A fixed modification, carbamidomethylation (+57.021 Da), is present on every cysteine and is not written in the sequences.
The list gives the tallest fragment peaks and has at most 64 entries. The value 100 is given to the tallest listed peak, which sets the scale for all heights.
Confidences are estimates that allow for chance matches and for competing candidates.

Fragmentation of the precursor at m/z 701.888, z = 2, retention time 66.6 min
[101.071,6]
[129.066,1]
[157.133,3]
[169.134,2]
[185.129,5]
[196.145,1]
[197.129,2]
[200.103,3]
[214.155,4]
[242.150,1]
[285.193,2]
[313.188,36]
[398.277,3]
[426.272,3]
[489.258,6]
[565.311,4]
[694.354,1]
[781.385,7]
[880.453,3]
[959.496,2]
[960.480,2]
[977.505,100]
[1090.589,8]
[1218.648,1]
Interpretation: IAQIPVSEGYLGR (leaning) or IAQLPVSEGYLGR (doubtful)
Neutral mass: 1401.761 Da
Peak labels, taking the likeliest candidate:
101.071,Q immonium
157.133,a2
169.134,internal PV-CO
185.129,b2
197.129,internal PV
200.103,internal AQ
214.155,internal QI-CO
242.150,internal QI
285.193,a3
313.188,b3
398.277,a4
426.272,b4
489.258,y9++
565.311,y5
694.354,y6
781.385,y7
880.453,y8
959.496,y9-H2O
960.480,y9-NH3
977.505,y9
1090.589,y10
1218.648,y11

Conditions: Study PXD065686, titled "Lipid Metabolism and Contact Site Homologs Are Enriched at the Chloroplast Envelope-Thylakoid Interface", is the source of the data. The material is from Lathyrus oleraceus. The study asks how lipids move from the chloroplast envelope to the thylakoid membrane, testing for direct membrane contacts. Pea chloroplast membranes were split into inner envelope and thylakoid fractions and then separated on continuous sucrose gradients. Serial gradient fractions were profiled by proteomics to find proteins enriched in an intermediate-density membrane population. Recorded for this sample: material: chloroplast membrane fraction; extract: sucrose gradient membrane fraction, in-gel tryptic digest. The digestion used trypsin. MS instrument: Orbitrap Eclipse.